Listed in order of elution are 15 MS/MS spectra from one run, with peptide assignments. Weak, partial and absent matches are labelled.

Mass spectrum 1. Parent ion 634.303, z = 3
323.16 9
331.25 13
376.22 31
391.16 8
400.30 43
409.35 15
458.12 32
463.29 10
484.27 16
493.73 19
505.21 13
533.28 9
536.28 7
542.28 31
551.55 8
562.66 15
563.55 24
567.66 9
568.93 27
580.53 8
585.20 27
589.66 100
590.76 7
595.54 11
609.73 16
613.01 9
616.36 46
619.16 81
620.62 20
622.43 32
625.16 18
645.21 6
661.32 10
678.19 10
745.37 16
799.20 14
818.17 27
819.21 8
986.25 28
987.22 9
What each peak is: 331.25 y4(2+) | 376.22 y1 | 458.12 y6(2+) or b6(2+) | 463.29 y2 | 493.73 y7(2+) or b7(2+) | 533.28 y8-H2O(2+) | 542.28 y8(2+) | 620.62 b9(2+) or b10-H3PO4(2+) | 661.32 y4 | 818.17 b5 | 819.21 b5 isotope | 986.25 b7 or y7
Putative peptide: (+229.16)-DQTEDPASS(+79.97)PTSK(+229.16)
Est. probability: 0.75
Competing matches: (+229.16)-DQTEDPAS(+79.97)SPTSK(+229.16) 0.20
From protein: Transmembrane protein 132E (Tmem132e, Q6IEE6)

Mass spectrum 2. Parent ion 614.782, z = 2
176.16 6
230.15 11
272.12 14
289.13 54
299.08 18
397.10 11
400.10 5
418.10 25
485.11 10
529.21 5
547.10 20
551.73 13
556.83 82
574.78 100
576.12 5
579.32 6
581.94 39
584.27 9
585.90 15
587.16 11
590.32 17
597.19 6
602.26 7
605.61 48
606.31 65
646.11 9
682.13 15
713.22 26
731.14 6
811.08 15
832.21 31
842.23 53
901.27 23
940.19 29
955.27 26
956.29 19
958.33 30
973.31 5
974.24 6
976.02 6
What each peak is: 272.12 y2-NH3 | 289.13 y2 | 397.10 b1 | 400.10 y3-H2O | 418.10 y3 | 485.11 b2-H3PO4 | 529.21 y4-H2O | 547.10 y4 | 584.27 b3-H3PO4 | 605.61 parent-H2O(2+) | 646.11 y5 | 682.13 b3 | 713.22 b4-H3PO4 | 811.08 b4 | 832.21 y6 | 842.23 b5-H3PO4 | 940.19 b5
Putative peptide: (+229.16)-S(+79.97)WVEENR
Est. probability: 0.99
Bonds covered: 5 of 6
From protein: 3-hydroxyanthranilate 3,4-dioxygenase (Haao, Q78JT3)

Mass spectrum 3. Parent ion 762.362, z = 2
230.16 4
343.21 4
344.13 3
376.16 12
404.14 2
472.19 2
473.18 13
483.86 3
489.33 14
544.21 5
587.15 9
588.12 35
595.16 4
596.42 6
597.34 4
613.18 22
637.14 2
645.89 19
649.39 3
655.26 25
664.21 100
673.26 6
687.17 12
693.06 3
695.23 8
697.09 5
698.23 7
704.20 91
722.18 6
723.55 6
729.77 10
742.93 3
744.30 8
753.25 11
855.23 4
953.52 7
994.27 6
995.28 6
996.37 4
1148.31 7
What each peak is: 376.16 y1 or a2 | 404.14 b2 | 472.19 y2-NH3 | 473.18 b3-H3PO4 | 489.33 y2 | 544.21 b4-H3PO4 | 698.23 y4-NH3 | 753.25 parent-H2O(2+) | 953.52 y6 | 1148.31 b8
Putative peptide: (+229.16)-SSS(+79.97)AS(+79.97)PELK(+229.16)
Est. probability: 0.75
Competing matches: (+229.16)-S(+79.97)SSAS(+79.97)PELK(+229.16) 0.10; (+229.16)-SS(+79.97)SAS(+79.97)PELK(+229.16) 0.05
From protein: Serine/arginine repetitive matrix protein 2 (Srrm2, Q8BTI8)

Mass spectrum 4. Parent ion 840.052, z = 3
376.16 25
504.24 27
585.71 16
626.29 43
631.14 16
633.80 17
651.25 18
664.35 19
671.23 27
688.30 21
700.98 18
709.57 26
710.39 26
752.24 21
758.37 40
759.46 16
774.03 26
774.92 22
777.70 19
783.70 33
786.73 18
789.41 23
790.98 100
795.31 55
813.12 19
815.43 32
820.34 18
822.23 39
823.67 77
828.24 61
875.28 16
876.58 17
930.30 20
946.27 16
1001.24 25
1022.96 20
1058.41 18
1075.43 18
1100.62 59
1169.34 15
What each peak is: 376.16 y1 | 504.24 y2 | 585.71 b11-H3PO4(2+) | 626.29 y9(2+) | 631.14 b5 | 633.80 b12-H3PO4(2+) | 651.25 y3 | 688.30 b6 | 709.57 y10(2+) | 795.31 y5 | 823.67 y12(2+) | 1001.24 b9 | 1022.96 b19-H3PO4(2+)
Putative peptide: (+229.16)-SAGDAGPSEVS(+79.97)PEDDGSFQK(+229.16)
Est. probability: 0.95
Bonds covered: 10 of 19
From protein: RIKEN cDNA 2900026A02 gene (2900026A02Rik, A0A1B0GR85)

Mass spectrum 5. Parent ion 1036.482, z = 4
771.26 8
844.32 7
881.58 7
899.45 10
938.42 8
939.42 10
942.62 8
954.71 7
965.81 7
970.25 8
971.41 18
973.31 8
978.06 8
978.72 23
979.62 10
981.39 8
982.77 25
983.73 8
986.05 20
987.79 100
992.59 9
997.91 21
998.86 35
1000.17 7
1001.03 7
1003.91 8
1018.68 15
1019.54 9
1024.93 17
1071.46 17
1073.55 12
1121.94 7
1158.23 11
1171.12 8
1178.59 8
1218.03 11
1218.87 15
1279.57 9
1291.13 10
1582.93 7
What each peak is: 771.26 b6 | 844.32 y19(3+) | 881.58 b7-H2O | 899.45 b7 | 978.72 y7 | 987.79 y14-H3PO4(2+) | 1121.94 y16(2+) | 1158.23 y30(3+) | 1178.59 y17(2+)
Putative peptide: (+229.16)-NAVASVQNGPGGGTSSSSIGNASK(+229.16)S(+79.97)DES(+79.97)GAEETDK(+229.16)
Est. probability: 0.10
Competing matches: (+229.16)-NAVASVQNGPGGGTSSSSIGNAS(+79.97)K(+229.16)SDES(+79.97)GAEETDK(+229.16) 0.10; (+229.16)-NAVASVQNGPGGGTSSSSIGNAS(+79.97)K(+229.16)S(+79.97)DESGAEETDK(+229.16) 0.10; (+229.16)-NAVASVQNGPGGGTSSSSIGNASK(+229.16)S(+79.97)DESGAEET(+79.97)DK(+229.16) 0.05

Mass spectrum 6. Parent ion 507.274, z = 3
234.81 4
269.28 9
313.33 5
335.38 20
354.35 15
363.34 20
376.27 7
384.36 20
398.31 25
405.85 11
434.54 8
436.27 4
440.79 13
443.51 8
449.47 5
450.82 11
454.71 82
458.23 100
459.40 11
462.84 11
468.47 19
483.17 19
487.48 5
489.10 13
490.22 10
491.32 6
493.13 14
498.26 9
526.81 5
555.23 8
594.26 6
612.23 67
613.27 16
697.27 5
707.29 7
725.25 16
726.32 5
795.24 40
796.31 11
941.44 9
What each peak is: 234.81 y4(2+) | 363.34 y7(2+) | 398.31 b5(2+) | 405.85 b6-H3PO4(2+) | 434.54 b7-H3PO4(2+) | 454.71 b6(2+) | 468.47 y9(2+) | 483.17 b7(2+) | 555.23 y5 | 594.26 y6-H2O | 612.23 y6 | 613.27 y6 isotope | 697.27 b5-H3PO4 | 707.29 y7-H2O | 725.25 y7 | 726.32 y7 isotope | 795.24 b5 | 796.31 b5 isotope
Putative peptide: (+229.16)-STS(+79.97)PIIGSPPVR
Est. probability: 0.55
Competing matches: (+229.16)-S(+79.97)TSPIIGSPPVR 0.25; (+229.16)-ST(+79.97)SPIIGSPPVR 0.10
From protein: Protein PAT1 homolog 1 (Patl1, Q3TC46)

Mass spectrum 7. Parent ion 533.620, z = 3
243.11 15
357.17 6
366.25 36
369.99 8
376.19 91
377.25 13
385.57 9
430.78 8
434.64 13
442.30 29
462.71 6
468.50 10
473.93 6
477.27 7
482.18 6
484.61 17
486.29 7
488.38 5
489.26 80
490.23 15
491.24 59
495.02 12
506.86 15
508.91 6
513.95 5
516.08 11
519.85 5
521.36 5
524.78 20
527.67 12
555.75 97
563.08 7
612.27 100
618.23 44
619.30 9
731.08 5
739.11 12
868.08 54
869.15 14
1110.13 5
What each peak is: 366.25 y4(2+) | 369.99 b5(2+) | 376.19 y1 | 377.25 y1 isotope | 385.57 b6-H3PO4(2+) | 430.78 y5(2+) | 434.64 b6(2+) | 442.30 b7-H3PO4(2+) | 482.18 b7-H2O(2+) | 489.26 y2 | 490.23 y2 isotope | 491.24 b7(2+) | 506.86 b8-H3PO4(2+) | 527.67 parent-H2O(3+) | 555.75 b8(2+) | 563.08 b9-H3PO4(2+) | 612.27 b9(2+) | 618.23 y3 | 619.30 y3 isotope | 739.11 b5 | 868.08 b6 | 869.15 b6 isotope
Putative peptide: (+229.16)-SSS(+79.97)PAELELK(+229.16)
Est. probability: 0.60
Competing matches: (+229.16)-SS(+79.97)SPAELELK(+229.16) 0.20; (+229.16)-S(+79.97)SSPAELELK(+229.16) 0.15
From protein: Ral GTPase-activating protein subunit alpha-2 (Ralgapa2, A3KGS3)

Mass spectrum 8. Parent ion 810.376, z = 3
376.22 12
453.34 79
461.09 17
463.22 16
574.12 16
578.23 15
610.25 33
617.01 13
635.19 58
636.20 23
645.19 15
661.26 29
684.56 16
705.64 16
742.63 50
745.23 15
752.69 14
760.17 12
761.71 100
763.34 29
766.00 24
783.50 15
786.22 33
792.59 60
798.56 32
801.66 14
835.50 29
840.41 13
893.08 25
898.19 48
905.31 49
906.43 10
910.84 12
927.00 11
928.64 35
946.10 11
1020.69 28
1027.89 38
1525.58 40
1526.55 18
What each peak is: 376.22 y1 | 461.09 b4 | 463.22 y2 | 574.12 b5 | 578.23 y3 | 635.19 y4 | 636.20 y4 isotope | 645.19 b6 | 742.63 y11(2+) | 760.17 b7 | 786.22 y13-H3PO4(2+) | 792.59 b15-H3PO4(2+) | 835.50 y13(2+) | 893.08 y14(2+) | 898.19 b16(2+) | 928.64 y15(2+) | 946.10 b9 | 1020.69 y17(2+) | 1027.89 b19(2+)
Putative peptide: (+42.01)-M(+15.99)EAALADGEPDRSS(+79.97)LLGDSK(+229.16)
Est. probability: 0.65
Competing matches: (+42.01)-M(+15.99)EAALADGEPDRS(+79.97)SLLGDSK(+229.16) 0.35
From protein: Oxysterol-binding protein-related protein 8 (Osbpl8, B9EJ86)

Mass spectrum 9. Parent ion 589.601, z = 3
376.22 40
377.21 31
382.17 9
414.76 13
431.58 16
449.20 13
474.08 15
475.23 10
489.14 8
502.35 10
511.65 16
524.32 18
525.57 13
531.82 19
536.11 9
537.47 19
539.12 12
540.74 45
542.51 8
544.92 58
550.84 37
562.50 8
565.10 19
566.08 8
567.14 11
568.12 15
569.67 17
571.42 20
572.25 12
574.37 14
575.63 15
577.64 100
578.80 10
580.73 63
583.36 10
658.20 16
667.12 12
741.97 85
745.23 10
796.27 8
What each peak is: 414.76 b6-H3PO4(2+) | 511.65 y8(2+) | 550.84 b8(2+) | 667.12 y5
Putative peptide: (+229.16)-MLLAST(+79.97)SSDDFDR
Est. probability: 0.30
Competing matches: (+229.16)-MLLASTSS(+79.97)DDFDR 0.25; (+229.16)-MLLASTS(+79.97)SDDFDR 0.20; (+229.16)-MLLAS(+79.97)TSSDDFDR 0.15
From protein: Pleckstrin homology-like domain family B member 2 (Phldb2, Q8K1N2)

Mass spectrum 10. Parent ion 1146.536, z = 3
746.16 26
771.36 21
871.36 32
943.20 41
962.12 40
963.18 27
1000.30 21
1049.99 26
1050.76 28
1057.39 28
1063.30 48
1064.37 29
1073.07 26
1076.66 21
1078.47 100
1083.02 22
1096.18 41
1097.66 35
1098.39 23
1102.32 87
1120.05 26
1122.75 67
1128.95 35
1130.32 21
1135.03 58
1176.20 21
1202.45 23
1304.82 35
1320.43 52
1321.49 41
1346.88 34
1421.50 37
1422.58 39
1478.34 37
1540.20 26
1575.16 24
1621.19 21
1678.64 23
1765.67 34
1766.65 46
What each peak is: 746.16 b4 | 943.20 b16-H2O(2+) | 962.12 y10 | 963.18 y10 isotope | 1000.30 b17-NH3(2+) or b17-H2O(2+) | 1050.76 b18-NH3(2+) or b18-H2O(2+) | 1063.30 y11 | 1064.37 y11 isotope | 1320.43 y14 | 1321.49 y14 isotope | 1346.88 y28(2+) | 1421.50 y15 | 1422.58 y15 isotope | 1540.20 b29(2+) | 1575.16 b30-NH3(2+) or b30-H2O(2+) | 1678.64 y18 | 1765.67 y19
Putative peptide: (+229.16)-S(+79.97)SFDSSTAENHSLSGSLTGSLTGSTLSSASPR
Est. probability: 0.35
Competing matches: (+229.16)-SS(+79.97)FDSSTAENHSLSGSLTGSLTGSTLSSASPR 0.25; (+229.16)-SSFDS(+79.97)STAENHSLSGSLTGSLTGSTLSSASPR 0.05

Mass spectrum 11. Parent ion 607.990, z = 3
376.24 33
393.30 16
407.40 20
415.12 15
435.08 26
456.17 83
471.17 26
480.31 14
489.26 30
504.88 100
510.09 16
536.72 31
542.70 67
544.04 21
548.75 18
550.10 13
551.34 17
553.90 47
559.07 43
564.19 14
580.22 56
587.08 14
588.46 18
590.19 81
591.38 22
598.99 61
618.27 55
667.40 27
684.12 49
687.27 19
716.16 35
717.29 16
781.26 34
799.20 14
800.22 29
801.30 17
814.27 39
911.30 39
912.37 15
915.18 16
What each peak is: 376.24 y1 | 456.17 y6(2+) or b6(2+) | 489.26 y2 | 504.88 y7(2+) or b7(2+) | 588.46 y8(2+) | 618.27 y3 | 667.40 b10(2+) | 814.27 b5 | 911.30 b6 | 912.37 b6 isotope
Putative peptide: (+229.16)-GSSWS(+79.97)PPPVEIK(+229.16)
Est. probability: 0.50
Competing matches: (+229.16)-GSS(+79.97)WSPPPVEIK(+229.16) 0.25; (+229.16)-GS(+79.97)SWSPPPVEIK(+229.16) 0.20
From protein: Protein ELYS (Ahctf1, Q8CJF7)

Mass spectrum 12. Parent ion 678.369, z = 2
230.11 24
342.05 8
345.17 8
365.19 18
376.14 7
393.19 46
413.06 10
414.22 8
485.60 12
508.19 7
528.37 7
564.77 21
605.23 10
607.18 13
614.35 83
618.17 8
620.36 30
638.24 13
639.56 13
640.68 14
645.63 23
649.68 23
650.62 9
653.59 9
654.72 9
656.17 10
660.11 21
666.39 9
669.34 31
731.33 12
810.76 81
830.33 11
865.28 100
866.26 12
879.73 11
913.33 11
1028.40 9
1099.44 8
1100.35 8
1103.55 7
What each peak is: 345.17 y3 | 365.19 a1 | 393.19 b1 | 607.18 y5-H2O | 618.17 b3 | 669.34 parent-H2O(2+) | 731.33 b4 | 865.28 y8-H3PO4 | 913.33 b6-H3PO4
Putative peptide: (+229.16)-YPQLLS(+79.97)GIR
Est. probability: 0.99
Bonds covered: 4 of 8

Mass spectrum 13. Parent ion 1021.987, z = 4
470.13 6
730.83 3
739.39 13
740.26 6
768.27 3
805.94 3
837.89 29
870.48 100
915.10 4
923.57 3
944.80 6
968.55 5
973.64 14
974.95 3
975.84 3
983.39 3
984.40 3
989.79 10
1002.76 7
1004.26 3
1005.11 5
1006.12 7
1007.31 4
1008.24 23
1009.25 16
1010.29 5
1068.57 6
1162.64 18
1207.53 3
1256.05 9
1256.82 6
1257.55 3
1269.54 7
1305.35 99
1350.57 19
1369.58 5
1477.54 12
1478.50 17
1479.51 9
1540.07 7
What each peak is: 739.39 b12(2+) | 768.27 y7-H3PO4 | 837.89 y21(3+) | 870.48 y22(3+) | 1006.12 b17-H2O(2+) | 1008.24 b8 | 1009.25 b8 isotope | 1068.57 y9-H3PO4 | 1256.05 y21(2+) or y22-H3PO4(2+) | 1477.54 b12
Putative peptide: (+229.16)-ASFGEGTEPDQEPPPPYQEQVPVPIYHPT(+79.97)PSQTR
Est. probability: 0.30
Competing matches: (+229.16)-ASFGEGTEPDQEPPPPYQEQVPVPIYHPTPS(+79.97)QTR 0.15; (+229.16)-ASFGEGTEPDQEPPPPYQEQVPVPIYHPTPSQT(+79.97)R 0.05

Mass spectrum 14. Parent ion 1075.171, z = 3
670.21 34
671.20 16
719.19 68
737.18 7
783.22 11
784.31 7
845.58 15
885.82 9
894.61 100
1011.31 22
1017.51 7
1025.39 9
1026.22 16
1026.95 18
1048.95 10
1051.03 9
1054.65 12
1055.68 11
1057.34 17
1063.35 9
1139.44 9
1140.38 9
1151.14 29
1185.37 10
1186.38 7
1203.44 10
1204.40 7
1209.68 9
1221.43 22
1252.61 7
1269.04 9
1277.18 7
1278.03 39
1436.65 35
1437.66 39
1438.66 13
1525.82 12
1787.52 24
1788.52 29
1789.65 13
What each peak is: 670.21 y6 | 671.20 y6 isotope | 719.19 y13(2+) | 737.18 b4-H3PO4 | 783.22 y7 | 784.31 y7 isotope | 845.58 b13-H3PO4(2+) | 894.61 b13(2+) | 1011.31 b6-H2O or y18(2+) | 1025.39 y9 | 1051.03 b17-H3PO4(2+) | 1054.65 y19(2+) | 1139.44 y10 | 1185.37 b8-H2O | 1186.38 b8-H2O isotope | 1203.44 b8 | 1204.40 b8 isotope | 1221.43 b19(2+) | 1252.61 y11 | 1277.18 b21-H3PO4(2+) | 1278.03 b20(2+) | 1436.65 y13 | 1437.66 y13 isotope | 1787.52 b13 | 1788.52 b13 isotope
Putative peptide: (+229.16)-C(+57.02)YDS(+79.97)PPSSPEMNIPSLNNQLPVDAIR
Est. probability: 0.80
Competing matches: (+229.16)-C(+57.02)YDSPPSS(+79.97)PEMNIPSLNNQLPVDAIR 0.05
From protein: Protein PALS2 (Pals2, Q9JLB0)

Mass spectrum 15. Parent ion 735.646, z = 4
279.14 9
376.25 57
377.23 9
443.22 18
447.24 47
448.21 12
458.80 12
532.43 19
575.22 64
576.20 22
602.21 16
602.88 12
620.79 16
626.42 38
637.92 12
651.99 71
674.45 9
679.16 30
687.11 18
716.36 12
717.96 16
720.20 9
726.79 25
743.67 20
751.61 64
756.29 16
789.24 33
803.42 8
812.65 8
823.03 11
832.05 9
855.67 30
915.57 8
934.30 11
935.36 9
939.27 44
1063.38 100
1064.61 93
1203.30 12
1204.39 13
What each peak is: 376.25 y1 | 377.23 y1 isotope | 443.22 b2 | 447.24 y2 | 448.21 y2 isotope | 532.43 b8(2+) or y7-H2O(2+) | 575.22 y3 | 576.20 y3 isotope | 674.45 y4 | 679.16 b11-H3PO4(2+) | 716.36 b5-H2O | 743.67 y11(2+) | 803.42 y5 | 939.27 y14(2+)
Putative peptide: (+229.16)-NVPPPSIEPLT(+79.97)PPPLYDEVQAK(+229.16)
Est. probability: 0.75
Competing matches: (+229.16)-NVPPPS(+79.97)IEPLTPPPLYDEVQAK(+229.16) 0.15
From protein: Transmembrane protein 51 (Tmem51, Q99LG1)

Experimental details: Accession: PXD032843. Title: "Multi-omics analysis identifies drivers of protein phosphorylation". The analysed material came from Mus musculus. The study asks which genetic factors drive protein phosphorylation across genetically diverse mice. Heart, kidney and liver from one male and one female mouse of each of 58 Collaborative Cross strains were profiled for proteins, phosphopeptides and transcripts. Phosphorylation QTL were mapped and mediation analysis identified kinases and other regulators. Each run is a TMT multiplex of many mice. Proteins were subjected to digestion with trypsin. MS2 fragmentation method: CID. Low-resolution MS/MS; allow 0.5 m/z on fragment masses.